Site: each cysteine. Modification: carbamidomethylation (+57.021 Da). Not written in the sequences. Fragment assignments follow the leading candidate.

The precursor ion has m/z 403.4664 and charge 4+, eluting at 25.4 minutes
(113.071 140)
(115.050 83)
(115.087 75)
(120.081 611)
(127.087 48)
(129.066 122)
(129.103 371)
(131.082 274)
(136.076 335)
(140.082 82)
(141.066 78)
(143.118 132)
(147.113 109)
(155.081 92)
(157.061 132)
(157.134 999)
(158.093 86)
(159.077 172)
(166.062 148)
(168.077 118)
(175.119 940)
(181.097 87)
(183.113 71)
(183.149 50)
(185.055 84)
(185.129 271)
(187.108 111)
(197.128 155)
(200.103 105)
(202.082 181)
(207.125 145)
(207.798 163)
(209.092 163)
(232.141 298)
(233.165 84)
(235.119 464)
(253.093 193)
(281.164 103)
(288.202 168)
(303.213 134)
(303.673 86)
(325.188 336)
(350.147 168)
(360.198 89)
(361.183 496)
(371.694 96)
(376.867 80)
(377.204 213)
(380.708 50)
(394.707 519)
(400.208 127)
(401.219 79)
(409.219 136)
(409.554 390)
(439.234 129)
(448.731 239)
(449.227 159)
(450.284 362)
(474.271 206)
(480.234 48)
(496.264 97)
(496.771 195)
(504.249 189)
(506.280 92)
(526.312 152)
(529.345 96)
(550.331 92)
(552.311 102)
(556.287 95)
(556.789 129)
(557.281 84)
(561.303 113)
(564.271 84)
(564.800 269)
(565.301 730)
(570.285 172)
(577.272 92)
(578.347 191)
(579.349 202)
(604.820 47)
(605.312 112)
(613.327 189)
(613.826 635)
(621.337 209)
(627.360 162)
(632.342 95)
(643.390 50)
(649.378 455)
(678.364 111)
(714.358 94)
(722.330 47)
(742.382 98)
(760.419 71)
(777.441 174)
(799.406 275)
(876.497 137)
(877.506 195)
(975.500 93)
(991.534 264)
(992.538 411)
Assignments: {"y1": 175.119, "y2": 303.213, "y3": 450.284, "y4": 578.347, "y5": 649.378, "y5++": 325.188, "y6": 777.441, "y7": 876.497, "y8": 991.534, "y8++": 496.264, "y9++": 564.800, "y9+++": 376.867, "y10++": 613.327, "y10+++": 409.219, "b2": 185.129, "y1-NH3": 158.093, "y4-NH3": 561.303, "y4-NH3++": 281.164, "y5-NH3": 632.342, "y6-NH3": 760.419, "y6-NH3++": 380.708, "y9-NH3++": 556.287, "y10-NH3++": 604.820, "a2": 157.134, "int. PHD": 350.147, "int. PHDVQ": 577.272, "F immonium": 120.081, "y9-NH3++ iso1": 556.789}
Candidate: IASNPHDVQAQFKR
Confidence: 0.99
Formula: C70H111N23O21
Theoretical neutral mass: 1609.8325 Da
Cleavages seen: 11 of 13
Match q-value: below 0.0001

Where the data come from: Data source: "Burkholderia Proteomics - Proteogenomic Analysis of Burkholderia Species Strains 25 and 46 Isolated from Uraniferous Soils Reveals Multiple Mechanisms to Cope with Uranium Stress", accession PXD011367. Sampled organism(s): Burkholderia sp. H5.7(2011). The sample: strain: SRS-46; genome: SAMN08567954; material: cells; treatment: uranyl nitrate; dose: 1000 µM uranium; time: 1 day; medium: 4 M medium with 0.04% yeast extract. The peptides come from proteins digested with trypsin. Run on Q Exactive.